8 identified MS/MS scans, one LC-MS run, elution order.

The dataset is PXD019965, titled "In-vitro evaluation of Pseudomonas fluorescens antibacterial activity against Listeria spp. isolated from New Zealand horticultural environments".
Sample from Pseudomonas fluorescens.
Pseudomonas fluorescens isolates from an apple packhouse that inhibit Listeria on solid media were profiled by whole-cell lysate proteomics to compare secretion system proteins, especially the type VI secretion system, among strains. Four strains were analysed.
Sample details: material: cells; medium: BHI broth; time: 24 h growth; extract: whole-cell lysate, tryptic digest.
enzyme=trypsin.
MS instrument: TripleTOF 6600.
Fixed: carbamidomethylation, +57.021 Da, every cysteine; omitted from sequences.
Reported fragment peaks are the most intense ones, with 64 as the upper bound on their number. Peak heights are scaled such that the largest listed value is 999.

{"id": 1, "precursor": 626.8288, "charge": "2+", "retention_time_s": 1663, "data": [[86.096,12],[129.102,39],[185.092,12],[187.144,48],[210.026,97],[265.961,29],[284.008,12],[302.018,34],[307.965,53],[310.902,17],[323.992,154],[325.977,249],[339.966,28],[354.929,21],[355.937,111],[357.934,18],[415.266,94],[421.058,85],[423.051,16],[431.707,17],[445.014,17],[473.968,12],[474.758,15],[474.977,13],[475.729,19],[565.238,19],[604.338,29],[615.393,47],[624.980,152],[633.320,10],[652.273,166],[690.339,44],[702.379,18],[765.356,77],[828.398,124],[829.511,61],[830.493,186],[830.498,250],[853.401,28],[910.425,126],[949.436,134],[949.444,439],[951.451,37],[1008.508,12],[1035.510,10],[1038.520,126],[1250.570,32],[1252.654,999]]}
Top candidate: TIKGYGTGAGEAK
Match confidence: strong
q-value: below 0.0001
Peak annotations:
imm. L/I: 86.096
y1-H2O: 129.102
a2: 187.144
y7: 633.320
y8: 690.339
y9: 853.401
y10: 910.425
b11: 1035.510
y11: 1038.520
p: 1252.654

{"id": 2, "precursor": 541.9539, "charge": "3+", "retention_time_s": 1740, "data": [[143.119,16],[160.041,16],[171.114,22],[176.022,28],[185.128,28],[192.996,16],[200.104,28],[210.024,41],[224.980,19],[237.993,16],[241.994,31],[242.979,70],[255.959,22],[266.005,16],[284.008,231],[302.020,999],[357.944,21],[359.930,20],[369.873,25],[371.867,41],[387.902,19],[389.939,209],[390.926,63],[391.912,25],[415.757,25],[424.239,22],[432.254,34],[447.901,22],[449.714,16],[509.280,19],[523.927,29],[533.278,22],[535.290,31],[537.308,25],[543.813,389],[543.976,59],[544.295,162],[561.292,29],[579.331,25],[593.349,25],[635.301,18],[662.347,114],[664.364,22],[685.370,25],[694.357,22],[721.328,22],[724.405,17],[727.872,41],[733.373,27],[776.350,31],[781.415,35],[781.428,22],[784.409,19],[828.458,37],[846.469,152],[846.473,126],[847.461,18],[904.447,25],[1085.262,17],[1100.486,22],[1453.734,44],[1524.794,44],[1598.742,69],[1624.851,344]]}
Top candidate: VAAIVEHKDASEAQR
Match confidence: strong
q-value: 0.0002
Protein's organism: Pseudomonas fluorescens
Peak annotations:
a2: 143.119
b2: 171.114
b10-NH3(2+): 509.280
b11(2+): 561.292
y11(2+): 635.301
y7: 776.350
y8: 904.447
y13: 1453.734
y14: 1524.794

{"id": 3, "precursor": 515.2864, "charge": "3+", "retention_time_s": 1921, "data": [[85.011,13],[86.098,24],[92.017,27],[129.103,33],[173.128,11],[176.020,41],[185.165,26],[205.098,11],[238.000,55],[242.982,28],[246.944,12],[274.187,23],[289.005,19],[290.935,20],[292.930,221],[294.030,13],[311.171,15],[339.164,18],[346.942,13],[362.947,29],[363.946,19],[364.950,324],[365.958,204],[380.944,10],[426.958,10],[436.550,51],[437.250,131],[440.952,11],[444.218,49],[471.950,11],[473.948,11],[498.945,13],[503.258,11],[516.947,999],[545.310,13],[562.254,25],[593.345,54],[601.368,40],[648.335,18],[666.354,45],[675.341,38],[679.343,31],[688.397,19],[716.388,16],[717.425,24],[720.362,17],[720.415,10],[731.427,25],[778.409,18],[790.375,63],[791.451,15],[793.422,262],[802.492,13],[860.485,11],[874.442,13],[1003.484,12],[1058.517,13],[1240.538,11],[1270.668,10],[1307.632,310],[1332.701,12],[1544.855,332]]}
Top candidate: LVTVKEGADKNDVR
Match confidence: strong
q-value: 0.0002
Peak annotations:
imm. L/I: 86.098
a2: 185.165
y2: 274.187
y4: 503.258
y12(2+): 666.354
y8: 874.442
y9: 1003.484
b12: 1270.668

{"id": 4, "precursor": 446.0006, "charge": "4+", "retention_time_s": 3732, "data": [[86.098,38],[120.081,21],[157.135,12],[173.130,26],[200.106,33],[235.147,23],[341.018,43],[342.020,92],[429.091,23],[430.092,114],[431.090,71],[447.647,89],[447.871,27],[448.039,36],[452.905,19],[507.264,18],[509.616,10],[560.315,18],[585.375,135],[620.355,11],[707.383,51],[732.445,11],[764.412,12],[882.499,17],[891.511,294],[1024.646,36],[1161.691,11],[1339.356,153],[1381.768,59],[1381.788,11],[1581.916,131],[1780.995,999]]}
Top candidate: AQSIGYHPEIILAGRR
Match confidence: strong
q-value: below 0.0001
Peak annotations:
imm. L/I: 86.098
b2: 200.106
y9: 1024.646
y10: 1161.691
y12: 1381.768
y14: 1581.916

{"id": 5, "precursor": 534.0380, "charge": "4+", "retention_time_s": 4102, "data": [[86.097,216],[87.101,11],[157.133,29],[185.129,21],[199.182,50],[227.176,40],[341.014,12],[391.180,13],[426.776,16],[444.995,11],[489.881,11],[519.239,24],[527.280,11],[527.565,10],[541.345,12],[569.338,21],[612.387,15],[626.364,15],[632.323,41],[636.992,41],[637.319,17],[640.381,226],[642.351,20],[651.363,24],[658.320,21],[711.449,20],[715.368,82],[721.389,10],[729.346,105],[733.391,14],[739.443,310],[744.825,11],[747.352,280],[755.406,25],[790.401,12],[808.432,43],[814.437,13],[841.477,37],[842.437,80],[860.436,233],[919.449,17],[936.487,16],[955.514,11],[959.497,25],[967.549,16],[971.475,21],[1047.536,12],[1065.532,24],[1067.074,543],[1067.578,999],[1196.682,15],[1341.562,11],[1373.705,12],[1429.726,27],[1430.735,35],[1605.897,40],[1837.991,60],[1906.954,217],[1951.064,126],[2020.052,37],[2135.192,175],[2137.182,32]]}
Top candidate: LLSTRPTDAIEQSFVRGDK
Match confidence: strong
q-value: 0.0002
Peak annotations:
imm. L/I: 86.097
imm. L/I+i: 87.101
a2: 199.182
b2: 227.176
y6: 721.389
y7: 808.432
y8-NH3: 919.449
y8: 936.487
b9: 955.514
y9-H2O: 1047.536
y9: 1065.532
p(2+): 1067.074
p(2+)+i: 1067.578
y17: 1906.954
y18: 2020.052
Further peaks fit a co-eluting peptide: LRGEIAVLDIQDEK [z=3] - y3 391.180, y4 519.239, b5 569.338, y5 632.323, b6 640.381, b7 739.443, y6 747.352, y7 860.436, y8 959.497, b9 967.549

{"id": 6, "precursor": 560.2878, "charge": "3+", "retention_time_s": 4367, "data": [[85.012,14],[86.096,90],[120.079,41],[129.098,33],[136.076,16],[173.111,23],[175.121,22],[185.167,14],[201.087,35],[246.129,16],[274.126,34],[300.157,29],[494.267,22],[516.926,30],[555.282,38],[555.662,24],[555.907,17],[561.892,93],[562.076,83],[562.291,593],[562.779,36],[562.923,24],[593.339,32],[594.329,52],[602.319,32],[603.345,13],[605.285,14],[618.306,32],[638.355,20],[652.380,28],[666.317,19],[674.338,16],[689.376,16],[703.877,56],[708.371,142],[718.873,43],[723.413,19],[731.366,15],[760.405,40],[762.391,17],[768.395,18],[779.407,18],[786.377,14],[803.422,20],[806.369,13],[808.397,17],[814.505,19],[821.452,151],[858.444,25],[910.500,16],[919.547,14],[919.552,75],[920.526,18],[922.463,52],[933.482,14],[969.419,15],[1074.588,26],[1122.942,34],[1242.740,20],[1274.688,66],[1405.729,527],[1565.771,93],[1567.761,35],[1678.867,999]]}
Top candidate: LCMSLSARPGNFGLR
Match confidence: very strong
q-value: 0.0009
Peak annotations:
imm. L/I: 86.096
imm. F: 120.079
y1: 175.121
a2: 246.129
b2: 274.126
y11(2+): 594.329
b5: 605.285
y7: 760.405
y10: 1074.588
y12: 1274.688
y13: 1405.729
y14: 1565.771

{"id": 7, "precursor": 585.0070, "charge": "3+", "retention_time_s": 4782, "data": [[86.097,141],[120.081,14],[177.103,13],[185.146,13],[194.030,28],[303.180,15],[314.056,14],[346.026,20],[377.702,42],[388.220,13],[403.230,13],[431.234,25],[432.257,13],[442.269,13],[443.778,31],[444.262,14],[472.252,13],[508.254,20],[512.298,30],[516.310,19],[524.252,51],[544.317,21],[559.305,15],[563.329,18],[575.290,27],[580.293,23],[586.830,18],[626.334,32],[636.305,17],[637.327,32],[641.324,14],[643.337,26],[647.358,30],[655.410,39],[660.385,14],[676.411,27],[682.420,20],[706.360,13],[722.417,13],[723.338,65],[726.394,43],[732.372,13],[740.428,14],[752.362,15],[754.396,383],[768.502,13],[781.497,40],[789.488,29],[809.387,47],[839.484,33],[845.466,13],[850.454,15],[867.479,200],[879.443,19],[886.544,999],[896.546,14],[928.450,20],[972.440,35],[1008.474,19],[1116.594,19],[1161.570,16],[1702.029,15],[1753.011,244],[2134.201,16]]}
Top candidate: LRGANNQIPIIMLTAK
Match confidence: strong
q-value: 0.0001
Peak annotations:
imm. L/I: 86.097
b7(2+): 377.702
y8(2+): 443.778
b5: 512.298
y5: 563.329
b6: 626.334
y6: 676.411
b7: 754.396
y7: 789.488
a8: 839.484
b8-NH3: 850.454
b8: 867.479
y8: 886.544
p: 1753.011

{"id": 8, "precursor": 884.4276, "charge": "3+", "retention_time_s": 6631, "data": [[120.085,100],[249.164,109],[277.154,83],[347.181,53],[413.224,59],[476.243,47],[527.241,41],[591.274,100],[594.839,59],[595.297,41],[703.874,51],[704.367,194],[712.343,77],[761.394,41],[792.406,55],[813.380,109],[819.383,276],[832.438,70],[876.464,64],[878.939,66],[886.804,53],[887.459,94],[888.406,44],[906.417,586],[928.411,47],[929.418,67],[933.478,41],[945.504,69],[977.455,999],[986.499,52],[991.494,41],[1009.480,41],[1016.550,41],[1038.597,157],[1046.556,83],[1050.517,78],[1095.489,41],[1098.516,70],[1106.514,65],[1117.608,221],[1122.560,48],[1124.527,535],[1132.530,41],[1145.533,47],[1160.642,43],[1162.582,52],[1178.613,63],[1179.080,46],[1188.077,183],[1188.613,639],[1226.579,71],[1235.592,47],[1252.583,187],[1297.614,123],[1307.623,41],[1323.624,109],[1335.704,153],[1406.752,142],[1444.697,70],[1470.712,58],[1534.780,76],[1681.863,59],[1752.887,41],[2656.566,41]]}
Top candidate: YLFDAADVAQLFAGAGIDTPSDTRH
Match confidence: strong
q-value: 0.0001
Protein's organism: Pseudomonas fluorescens
Peak annotations:
a2: 249.164
b2: 277.154
y3: 413.224
y6: 712.343
y7: 813.380
y17(2+): 878.939
y8: 928.411
y19-NH3(2+): 977.455
y10: 1098.516
y23-H2O(2+): 1179.080
y23(2+): 1188.077
y12: 1226.579
y24-H2O(2+): 1235.592
y13: 1297.614
y14: 1444.697